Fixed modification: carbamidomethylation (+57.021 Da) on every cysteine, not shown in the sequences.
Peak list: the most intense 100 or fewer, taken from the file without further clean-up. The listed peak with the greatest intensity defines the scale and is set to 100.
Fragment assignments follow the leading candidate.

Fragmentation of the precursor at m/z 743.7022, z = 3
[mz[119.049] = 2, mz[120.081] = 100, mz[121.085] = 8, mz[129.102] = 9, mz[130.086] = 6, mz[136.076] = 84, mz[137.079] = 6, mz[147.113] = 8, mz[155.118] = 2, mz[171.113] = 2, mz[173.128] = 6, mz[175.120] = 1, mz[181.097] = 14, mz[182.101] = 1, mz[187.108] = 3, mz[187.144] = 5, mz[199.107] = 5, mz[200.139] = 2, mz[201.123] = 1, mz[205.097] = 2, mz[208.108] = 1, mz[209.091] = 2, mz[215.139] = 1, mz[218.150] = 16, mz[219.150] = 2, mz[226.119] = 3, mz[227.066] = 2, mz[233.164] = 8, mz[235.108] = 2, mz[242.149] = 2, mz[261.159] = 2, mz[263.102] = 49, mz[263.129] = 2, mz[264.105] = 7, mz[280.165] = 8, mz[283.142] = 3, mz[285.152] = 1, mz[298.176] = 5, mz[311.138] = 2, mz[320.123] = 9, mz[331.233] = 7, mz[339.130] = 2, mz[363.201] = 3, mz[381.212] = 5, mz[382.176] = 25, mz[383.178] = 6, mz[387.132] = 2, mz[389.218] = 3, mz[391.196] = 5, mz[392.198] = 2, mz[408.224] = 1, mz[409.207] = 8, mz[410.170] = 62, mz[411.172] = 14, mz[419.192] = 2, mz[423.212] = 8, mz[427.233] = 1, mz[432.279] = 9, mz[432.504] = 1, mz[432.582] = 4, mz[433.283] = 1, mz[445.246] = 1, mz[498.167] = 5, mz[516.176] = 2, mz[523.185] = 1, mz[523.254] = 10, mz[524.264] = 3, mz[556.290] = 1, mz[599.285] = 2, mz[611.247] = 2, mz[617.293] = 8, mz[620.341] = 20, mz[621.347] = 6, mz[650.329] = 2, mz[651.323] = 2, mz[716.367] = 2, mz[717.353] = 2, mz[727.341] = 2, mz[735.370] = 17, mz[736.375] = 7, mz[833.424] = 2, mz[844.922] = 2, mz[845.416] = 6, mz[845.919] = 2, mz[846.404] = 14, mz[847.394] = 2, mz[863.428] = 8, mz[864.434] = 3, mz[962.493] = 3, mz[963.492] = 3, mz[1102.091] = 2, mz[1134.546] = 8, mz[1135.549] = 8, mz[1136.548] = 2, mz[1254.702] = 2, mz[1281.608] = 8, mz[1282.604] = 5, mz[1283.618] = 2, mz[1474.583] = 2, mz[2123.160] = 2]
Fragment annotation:
* 147.11 = y(1) +K
* 218.15 = y(2) +A
* 331.23 = y(3) +I
* 432.28 = y(4) +T
* 620.34 = y(6) +GM
* 735.37 = y(7) +D
* 863.43 = y(8) +Q
* 962.49 = y(9) +V
* 1134.55 = y(11) +GD
* 1281.61 = y(12) +F
* 263.10 = b(2) +[+42.0106]-GY
* 410.17 = b(3) +F
* 523.25 = b(4) +I
* 129.10 = y(1)-H2O
* 130.09 = y(1)-NH3
* 200.14 = y(2)-H2O
* 201.12 = y(2)-NH3
* 717.35 = y(7)-H2O
* 845.42 = y(8)-H2O
* 846.40 = y(8)-NH3
* 423.21 = y(8)-H2O++
* 844.92 = y(16)-H2O++
* 235.11 = a(2)
* 382.18 = a(3)
* 171.11 = int. PT-CO
* 181.10 = int. PT-H2O
* 187.14 = int. TI-CO
* 199.11 = int. PT
* 205.10 = int. FG
* 215.14 = int. TI
* 226.12 = int. QP
* 233.16 = int. FI-CO
* 242.15 = int. IQ
* 261.16 = int. FI
* 280.17 = int. PTV-H2O
* 283.14 = int. YF-CO
* 298.18 = int. PTV
* 311.14 = int. YF
* 320.12 = int. FGD
* 389.22 = int. FIQ
* 419.19 = int. VFGD
* 445.25 = int. PTVF
* 617.29 = int. PTVFGD
* 120.08 = imm. F
* 136.08 = imm. Y
* 121.09 = imm. F M+1
* 137.08 = imm. Y M+1
* 182.10 = int. PT-H2O M+1
* 264.11 = b(2) M+1
* 383.18 = a(3) M+1
* 411.17 = b(3) M+1
* 433.28 = y(4) M+1
* 621.35 = y(6) M+1
* 736.38 = y(7) M+1
* 864.43 = y(8) M+1
* 963.49 = y(9) M+1
* 1135.55 = y(11) M+1
* 1136.55 = y(11) M+2
* 1282.60 = y(12) M+1
* 1283.62 = y(12) M+2
Shortlist:
  [+42.0106]-GYFIQPTVFGDVQDGMTIAK (0.99)
Chemical formula: C102H153N23O31S
Matched intensity: 87%
Backbone bonds with an ion: 13 of 19
Source protein: Aldehyde dehydrogenase, mitochondrial (ALDH2, P05091)
Taxon: Homo sapiens
Measured neutral mass: 2228.085 Da

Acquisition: The sample was sourced from Homo sapiens. Peptides were generated by digestion with trypsin. Ions fragmented via HCD.